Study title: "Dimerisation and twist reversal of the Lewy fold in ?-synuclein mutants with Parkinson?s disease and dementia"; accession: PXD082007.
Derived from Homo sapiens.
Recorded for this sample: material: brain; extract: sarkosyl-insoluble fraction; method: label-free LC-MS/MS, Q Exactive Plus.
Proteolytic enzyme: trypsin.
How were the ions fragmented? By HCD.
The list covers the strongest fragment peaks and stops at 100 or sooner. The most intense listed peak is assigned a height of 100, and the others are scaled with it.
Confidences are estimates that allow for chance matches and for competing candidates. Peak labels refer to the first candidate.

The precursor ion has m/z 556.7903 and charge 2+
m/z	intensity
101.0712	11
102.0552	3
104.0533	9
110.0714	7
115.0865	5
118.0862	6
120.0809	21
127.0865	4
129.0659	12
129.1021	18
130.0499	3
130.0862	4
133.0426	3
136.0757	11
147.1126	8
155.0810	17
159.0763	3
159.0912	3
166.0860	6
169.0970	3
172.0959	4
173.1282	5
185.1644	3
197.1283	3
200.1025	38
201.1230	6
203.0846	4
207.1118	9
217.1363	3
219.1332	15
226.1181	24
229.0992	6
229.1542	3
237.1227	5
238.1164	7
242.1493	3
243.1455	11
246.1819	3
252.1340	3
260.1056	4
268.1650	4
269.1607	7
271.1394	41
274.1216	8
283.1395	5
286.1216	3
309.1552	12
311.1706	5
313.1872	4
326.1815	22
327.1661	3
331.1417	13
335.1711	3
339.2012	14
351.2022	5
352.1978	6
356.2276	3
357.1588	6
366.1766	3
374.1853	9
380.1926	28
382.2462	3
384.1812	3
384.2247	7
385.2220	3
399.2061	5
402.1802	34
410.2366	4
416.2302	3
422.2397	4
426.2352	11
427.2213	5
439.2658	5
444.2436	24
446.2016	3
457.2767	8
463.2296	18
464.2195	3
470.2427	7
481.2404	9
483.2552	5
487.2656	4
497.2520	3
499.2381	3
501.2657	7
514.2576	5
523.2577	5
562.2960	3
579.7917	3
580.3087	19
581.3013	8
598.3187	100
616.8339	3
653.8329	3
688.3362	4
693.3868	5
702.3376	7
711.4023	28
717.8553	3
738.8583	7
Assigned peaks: 118.09 is y1 | 219.13 is y2 | 444.24 is y4 | 501.27 is y5 | 598.32 is y6 | 711.40 is y7 | 129.07 is b2 | 200.10 is b3 | 271.14 is b4 | 402.18 is b5 | 201.12 is y2-H2O | 426.24 is y4-H2O | 427.22 is y4-NH3 | 483.26 is y5-H2O | 580.31 is y6-H2O | 693.39 is y7-H2O | 497.25 is b6-H2O | 101.07 is a2 | 243.15 is a4 | 374.19 is a5 | 127.09 is int. PG-CO | 155.08 is int. PG | 203.08 is int. AM | 226.12 is int. PQ | 252.13 is int. PGP | 268.17 is int. IPG | 274.12 is int. AAM | 283.14 is int. GPQ | 309.16 is int. PQT-H2O | 327.17 is int. PQT | 380.19 is int. PGPQ | 399.21 is int. MIPG | 481.24 is int. PGPQT | 104.05 is imm. M
Rank 1: GAAAMIPGPQTV (99%)
PTMs: none | Chemical formula: C48H81N13O15S | Calculated mass: 1111.5696 Da | Matched intensity: 58% | Bonds covered: 9 of 11 | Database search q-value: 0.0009 | Precursor neutral mass: 1111.566 Da | Peptide ends: one end was not made by the enzyme | Order not shown by the fragments: G1-A2, P9-Q10